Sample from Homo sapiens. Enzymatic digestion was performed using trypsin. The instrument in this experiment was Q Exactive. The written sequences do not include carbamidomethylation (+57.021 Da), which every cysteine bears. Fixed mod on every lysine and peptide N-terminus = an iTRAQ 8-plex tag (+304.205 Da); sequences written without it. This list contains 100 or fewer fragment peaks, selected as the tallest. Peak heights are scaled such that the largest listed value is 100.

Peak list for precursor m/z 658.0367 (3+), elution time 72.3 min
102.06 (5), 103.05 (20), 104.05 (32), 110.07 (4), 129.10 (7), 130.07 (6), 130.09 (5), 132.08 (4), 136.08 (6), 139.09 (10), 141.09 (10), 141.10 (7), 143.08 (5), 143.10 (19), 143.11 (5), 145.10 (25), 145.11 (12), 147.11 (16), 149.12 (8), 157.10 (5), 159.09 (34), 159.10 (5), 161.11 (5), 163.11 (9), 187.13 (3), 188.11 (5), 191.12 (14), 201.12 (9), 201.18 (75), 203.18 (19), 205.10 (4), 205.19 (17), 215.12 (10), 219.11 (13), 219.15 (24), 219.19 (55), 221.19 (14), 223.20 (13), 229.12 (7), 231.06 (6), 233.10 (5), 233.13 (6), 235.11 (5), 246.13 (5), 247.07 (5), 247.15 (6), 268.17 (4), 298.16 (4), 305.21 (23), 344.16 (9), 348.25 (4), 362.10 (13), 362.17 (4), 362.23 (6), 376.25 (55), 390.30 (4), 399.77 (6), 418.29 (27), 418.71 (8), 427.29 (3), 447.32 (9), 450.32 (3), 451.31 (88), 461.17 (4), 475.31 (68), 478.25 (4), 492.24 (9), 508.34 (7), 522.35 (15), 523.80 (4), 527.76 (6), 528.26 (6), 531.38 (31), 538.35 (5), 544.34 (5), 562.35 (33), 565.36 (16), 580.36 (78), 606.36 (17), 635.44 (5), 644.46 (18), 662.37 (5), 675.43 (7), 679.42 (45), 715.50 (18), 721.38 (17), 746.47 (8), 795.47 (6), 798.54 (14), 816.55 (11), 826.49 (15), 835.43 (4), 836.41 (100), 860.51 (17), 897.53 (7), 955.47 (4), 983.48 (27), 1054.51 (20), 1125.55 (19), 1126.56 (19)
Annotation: 451.31 y1 +K | 522.35 y2 +A | 635.44 y3 +L | 795.47 y4 +C | 362.23 b1 +G | 475.31 b2 +I | 562.35 b3 +S | 675.43 b4 +L | 746.47 b5 +A | 860.51 b6 +N | 544.34 b3-H2O | 447.32 a2 | 104.05 imm(M) | 159.09 imm(W)
Peptide: GISLANWMCLAK (0.99)
Modified residues: only the fixed ones; Backbone bonds with an ion: 10 of 11; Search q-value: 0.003; Measured neutral mass: 1971.088 Da; Order not fixed by the main ion series: W7-M8
Probable co-eluting peptide: LLLATMESMNGGK, charge 3, m/z 658.37; its peaks: 508.34 y2 | 531.38 b2 | 565.36 y3 | 644.46 b3 | 715.50 b4 | 816.55 b5